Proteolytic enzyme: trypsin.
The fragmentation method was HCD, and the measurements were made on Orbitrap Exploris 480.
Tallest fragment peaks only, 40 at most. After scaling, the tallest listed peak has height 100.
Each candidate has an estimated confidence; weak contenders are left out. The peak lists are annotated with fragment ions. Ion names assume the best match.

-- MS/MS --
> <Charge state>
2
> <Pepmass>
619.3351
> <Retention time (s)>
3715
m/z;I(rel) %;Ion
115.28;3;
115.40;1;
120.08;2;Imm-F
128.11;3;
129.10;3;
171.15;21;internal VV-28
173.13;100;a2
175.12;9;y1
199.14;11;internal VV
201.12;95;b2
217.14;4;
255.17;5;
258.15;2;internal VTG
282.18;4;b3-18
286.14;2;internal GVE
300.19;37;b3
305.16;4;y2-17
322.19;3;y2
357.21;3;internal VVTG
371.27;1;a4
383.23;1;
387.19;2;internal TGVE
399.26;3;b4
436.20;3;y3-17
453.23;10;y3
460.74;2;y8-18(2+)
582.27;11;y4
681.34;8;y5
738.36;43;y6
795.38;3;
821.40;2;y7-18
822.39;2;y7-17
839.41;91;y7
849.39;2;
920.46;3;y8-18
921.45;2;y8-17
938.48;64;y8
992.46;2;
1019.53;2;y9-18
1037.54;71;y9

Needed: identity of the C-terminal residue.
R (arginine).

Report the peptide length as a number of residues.
Peptide length = 11 residues.

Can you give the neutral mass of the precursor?
Taking the proton mass 1.00728 off the m/z and then multiplying by 2 gives 1236.656 Da.

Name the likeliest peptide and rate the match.
TVVVTGVEMFR
Certainty: confident, 99%

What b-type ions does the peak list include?
b2, b3 and b4.

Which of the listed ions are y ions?
y1, y2, y3, y4, y5, y6, y7, y8 and y9.

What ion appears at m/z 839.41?
The ion y7 accounts for m/z 839.41: the last 7 residues (TGVEMFR), charge 1+.

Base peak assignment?
The peak at m/z 173.13 comes from a2, that is, the first 2 residues (TV), charge 1+, minus CO.